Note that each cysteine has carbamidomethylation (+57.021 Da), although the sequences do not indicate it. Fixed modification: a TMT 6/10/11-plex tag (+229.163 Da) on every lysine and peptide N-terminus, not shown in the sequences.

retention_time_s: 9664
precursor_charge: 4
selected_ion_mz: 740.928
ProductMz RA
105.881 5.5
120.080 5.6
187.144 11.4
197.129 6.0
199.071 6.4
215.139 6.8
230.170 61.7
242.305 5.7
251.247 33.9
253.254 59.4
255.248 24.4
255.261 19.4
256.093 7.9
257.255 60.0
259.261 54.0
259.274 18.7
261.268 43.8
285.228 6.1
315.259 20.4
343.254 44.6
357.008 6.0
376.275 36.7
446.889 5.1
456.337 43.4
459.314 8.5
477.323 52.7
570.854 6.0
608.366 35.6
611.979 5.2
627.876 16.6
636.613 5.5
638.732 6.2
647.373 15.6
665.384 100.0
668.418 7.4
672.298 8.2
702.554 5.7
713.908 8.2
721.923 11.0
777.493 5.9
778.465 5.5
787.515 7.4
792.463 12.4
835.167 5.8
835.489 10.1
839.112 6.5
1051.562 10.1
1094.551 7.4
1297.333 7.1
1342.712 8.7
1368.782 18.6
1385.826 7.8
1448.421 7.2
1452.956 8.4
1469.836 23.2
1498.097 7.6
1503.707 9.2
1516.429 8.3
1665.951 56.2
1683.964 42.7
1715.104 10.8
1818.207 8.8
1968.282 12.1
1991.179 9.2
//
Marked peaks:
m/z 665.384: y(4)
m/z 230.170: tag ion
m/z 1665.951: b(11)-H2O
m/z 477.323: y(2)
m/z 343.254: b(1)
m/z 456.337: b(2)
m/z 1683.964: b(11)
m/z 376.275: y(1)
m/z 608.366: y(3)
m/z 1469.836: b(9)
m/z 315.259: a(1)
m/z 1368.782: b(8)
m/z 627.876: b(7)²⁺
m/z 647.373: y(4)-H2O
m/z 187.144: int TL-CO
m/z 1051.562: y(8)
m/z 835.489: y(6)
m/z 459.314: y(2)-H2O
m/z 668.418: b(4)
m/z 215.139: int TL
m/z 570.854: b(6)²⁺
m/z 197.129: int TL-H2O
m/z 778.465: y(5)
ID: IIPDKDNNTLTIIDTGIGMTK
How sure: 0.99
Elemental formula: C122[13C]12H229N28[15N]3O40S
Calculated monoisotopic mass: 2959.6872 Da
Intensity explained: 53%
Neutral mass: 2959.683 Da
Residues whose order the peaks leave open: P3-D4, K5-D6, L10-T11, D14-T15

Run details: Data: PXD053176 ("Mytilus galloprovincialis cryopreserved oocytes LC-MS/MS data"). Species of origin: Mytilus galloprovincialis. Recorded for this sample: material: oocytes; multiplexed conditions: seawater control, DMSO 1.5 M, ethylene glycol 1.5 M, each cryoprotectant with flash freezing or monitored slow freezing; fraction: 7. Enzyme: trypsin. Measurements were performed with LTQ Orbitrap Elite as the instrument.